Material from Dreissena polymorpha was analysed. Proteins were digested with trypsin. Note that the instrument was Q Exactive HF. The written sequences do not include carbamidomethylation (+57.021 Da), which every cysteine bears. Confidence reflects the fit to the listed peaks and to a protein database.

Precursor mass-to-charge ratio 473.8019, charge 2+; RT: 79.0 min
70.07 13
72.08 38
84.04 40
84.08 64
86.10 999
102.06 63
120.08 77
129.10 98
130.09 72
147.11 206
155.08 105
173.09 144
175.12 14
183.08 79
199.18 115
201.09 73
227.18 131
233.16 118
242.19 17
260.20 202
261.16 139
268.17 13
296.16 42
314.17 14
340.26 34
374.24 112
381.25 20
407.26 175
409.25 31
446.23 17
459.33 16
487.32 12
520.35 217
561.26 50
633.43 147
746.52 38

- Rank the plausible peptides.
  EALLLFLK
How sure: almost certain
Next best: none in contention

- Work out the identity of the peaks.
  y1 (147.11); y2 (260.20); y3 (407.26); y4 (520.35); y5 (633.43); y6 (746.52); b2 (201.09); b3 (314.17); y1-H2O (129.10); y1-NH3 (130.09); y2-H2O (242.19); b2-H2O (183.08); b3-H2O (296.16); b4-H2O (409.25); a1 (102.06); a2 (173.09); internal LL-CO (199.18); internal LL (227.18); internal LF-CO (233.16); internal LF (261.16); internal LLL (340.26); internal LLF (374.24); immonium E-H2O (84.04); immonium K-NH3 (84.08); immonium L/I (86.10); immonium F (120.08)

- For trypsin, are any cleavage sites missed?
  The peptide contains none.

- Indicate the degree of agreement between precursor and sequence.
  Calc. m/z 473.8022, error -0.7 ppm.

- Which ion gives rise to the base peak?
  That's immonium L/I at m/z 86.10, in other words the immonium ion of leucine or isoleucine.